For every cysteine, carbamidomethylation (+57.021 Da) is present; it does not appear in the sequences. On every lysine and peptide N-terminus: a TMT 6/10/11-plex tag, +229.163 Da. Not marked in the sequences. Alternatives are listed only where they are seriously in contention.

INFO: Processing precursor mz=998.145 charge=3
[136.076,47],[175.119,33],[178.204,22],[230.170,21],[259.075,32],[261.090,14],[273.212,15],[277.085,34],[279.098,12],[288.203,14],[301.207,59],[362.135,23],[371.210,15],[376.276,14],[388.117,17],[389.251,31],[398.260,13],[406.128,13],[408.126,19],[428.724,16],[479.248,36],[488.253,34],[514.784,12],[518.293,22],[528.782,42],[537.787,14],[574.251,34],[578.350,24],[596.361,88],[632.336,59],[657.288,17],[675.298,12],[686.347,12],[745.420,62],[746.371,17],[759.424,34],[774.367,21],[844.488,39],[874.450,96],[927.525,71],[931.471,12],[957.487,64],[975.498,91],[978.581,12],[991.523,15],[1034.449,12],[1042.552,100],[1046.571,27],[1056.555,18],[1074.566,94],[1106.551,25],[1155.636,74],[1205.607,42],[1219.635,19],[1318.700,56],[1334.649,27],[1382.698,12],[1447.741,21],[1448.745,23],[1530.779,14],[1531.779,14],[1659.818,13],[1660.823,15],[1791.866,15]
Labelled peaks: [(175.119, "y1"), (288.203, "y2"), (389.251, "y3"), (518.293, "y4"), (632.336, "y5"), (745.420, "y6"), (844.488, "y7"), (991.523, "y8"), (1106.551, "y9"), (1219.635, "y10"), (1382.698, "y11"), (301.207, "b1"), (398.260, "b2"), (596.361, "b4"), (759.424, "b5"), (874.450, "b6"), (975.498, "b7"), (1074.566, "b8"), (1205.607, "b9"), (1334.649, "b10"), (927.525, "y8-CH4SO"), (1042.552, "y9-CH4SO"), (1155.636, "y10-CH4SO"), (1318.700, "y11-CH4SO"), (1447.741, "y12-CH4SO"), (578.350, "b4-H2O"), (957.487, "b7-H2O"), (1056.555, "b8-H2O"), (273.212, "a1"), (1046.571, "a8"), (259.075, "int. EM[+15.9949]-H2O"), (261.090, "int. ME"), (277.085, "int. EM[+15.9949]"), (279.098, "int. YD"), (362.135, "int. DM[+15.9949]V"), (388.117, "int. EM[+15.9949]E-H2O"), (406.128, "int. EM[+15.9949]E"), (408.126, "int. MEM[+15.9949]"), (574.251, "int. PPTYD"), (675.298, "int. PPTYDT"), (136.076, "imm Y"), (230.170, "tag ion"), (1448.745, "y12-CH4SO isotope")]
Sequence: APPTYDTVMEM[+15.9949]EYLDM[+15.9949]VLNETLR
Posterior probability: 0.99
Modified residues: oxidation on M11 and oxidation on M16
Elemental formula: C127[13C]4H207N28[15N]O44S3
Theoretical neutral mass: 2991.4118 Da
Explained intensity: 81%
Bonds covered: 20 of 22
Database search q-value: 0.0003
Order taken from the database: P3-T4, M11-E12

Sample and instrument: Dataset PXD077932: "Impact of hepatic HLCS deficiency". The origin of the sample is Mus musculus. Conditions of this sample: run type: fraction series; material: liver; genotype: Hlcs floxed; time: 24 h fasted; tmt mix: eGFP-injected control and iCre-injected Hlcs liver knockout; fraction: 14. Digested with trypsin. Note that the data were acquired on Orbitrap Fusion Lumos with HCD fragmentation.